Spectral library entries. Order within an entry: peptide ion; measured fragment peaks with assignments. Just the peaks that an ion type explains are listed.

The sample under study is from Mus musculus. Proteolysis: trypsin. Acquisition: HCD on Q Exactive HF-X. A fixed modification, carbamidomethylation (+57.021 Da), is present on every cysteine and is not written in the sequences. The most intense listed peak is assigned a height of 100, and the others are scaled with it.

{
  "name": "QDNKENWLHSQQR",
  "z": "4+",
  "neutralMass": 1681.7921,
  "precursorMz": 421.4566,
  "mz": [101.072, 102.056, 110.072, 159.092, 175.119, 303.179, 319.163, 328.167, 384.709, 416.953, 417.202, 431.238, 477.751, 518.270, 655.329],
  "i": [27, 23, 100, 29, 40, 14, 11, 38, 18, 25, 19, 12, 11, 60, 43],
  "ann": ["a1", "imm. E", "imm. H", "imm. W", "y1", "y2", "y5-H2O++", "y5++", "y6++", "precursor-H2O++++", "precursor-NH3++++", "y3", "y7++", "y4", "y5"]
}
Confidence in the match: confident